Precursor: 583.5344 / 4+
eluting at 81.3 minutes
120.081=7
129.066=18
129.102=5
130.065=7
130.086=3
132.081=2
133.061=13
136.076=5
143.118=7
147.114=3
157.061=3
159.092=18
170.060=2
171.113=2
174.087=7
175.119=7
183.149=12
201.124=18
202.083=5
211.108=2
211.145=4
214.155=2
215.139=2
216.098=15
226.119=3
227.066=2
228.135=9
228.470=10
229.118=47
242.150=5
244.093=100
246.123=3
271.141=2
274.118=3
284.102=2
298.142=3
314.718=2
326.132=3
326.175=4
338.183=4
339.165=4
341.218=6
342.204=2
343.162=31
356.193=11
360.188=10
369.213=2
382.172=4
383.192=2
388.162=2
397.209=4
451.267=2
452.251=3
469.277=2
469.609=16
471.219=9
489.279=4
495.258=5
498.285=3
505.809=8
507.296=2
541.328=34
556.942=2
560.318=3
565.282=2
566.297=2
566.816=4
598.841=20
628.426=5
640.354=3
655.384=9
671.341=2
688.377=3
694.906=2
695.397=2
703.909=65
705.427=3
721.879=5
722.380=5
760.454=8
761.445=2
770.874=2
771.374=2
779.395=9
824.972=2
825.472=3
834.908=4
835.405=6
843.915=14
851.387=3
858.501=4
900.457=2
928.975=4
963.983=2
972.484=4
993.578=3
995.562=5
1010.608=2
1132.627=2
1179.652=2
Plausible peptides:
1. NSWSGIEDYFHHLERELAK: near certain, 99%
Modifications: none
Elemental formula: C105H151N29O32
Monoisotopic mass: 2330.1080 Da
Bonds covered: 12 of 18
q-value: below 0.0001
From protein: Protein Aster-A (GRAMD1A, Q96CP6)
Protein positions: 514-532
Species: Homo sapiens
Neutral mass: 2330.108 Da
Order not fixed by the main ion series: N1-S2, L13-A18
Marked peaks: F immonium at 120.081 | y1-H2O at 129.102 | y1-NH3 at 130.086 | Y immonium at 136.076 | y1 at 147.114 | W immonium at 159.092 | a2 at 174.087 | y2-NH3 at 201.124 | b2 at 202.083 | b3 at 388.162 | y8-H2O 2+ at 489.279 | y8 2+ at 498.285 | y9 2+ at 566.816 | y10 2+ at 640.354 | y11 2+ at 721.879 | y11 2+ iso1 at 722.380 | y12-NH3 2+ at 770.874 | y12-NH3 2+ iso1 at 771.374 | y12 2+ at 779.395 | y13-H2O 2+ at 834.908 | y13-NH3 2+ at 835.405 | y13 2+ at 843.915 | y7 at 858.501 | y14 2+ at 900.457 | y15 2+ at 928.975 | y16-NH3 2+ at 963.983 | y16 2+ at 972.484 | y8 at 995.562 | y9 at 1132.627

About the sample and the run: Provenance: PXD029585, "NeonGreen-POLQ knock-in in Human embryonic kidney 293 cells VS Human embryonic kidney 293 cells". The sample was taken from Homo sapiens. Pull-down of endogenously NeonGreen-tagged DNA polymerase theta (Polθ) from nuclear extracts of HEK-293T knock-in cells to identify its binding partners, compared with the same beads incubated in extracts of untagged parental HEK cells. The study addresses how Polθ repairs DNA double-strand breaks in mitosis and interacts with homologous recombination proteins; three independent experiments were analysed. Sample details: strain: HEK-293T; material: nuclear extract; extract: mNeonGreen-Trap immunoprecipitation. The digestion used trypsin. Acquisition: HCD on Orbitrap Exploris 480.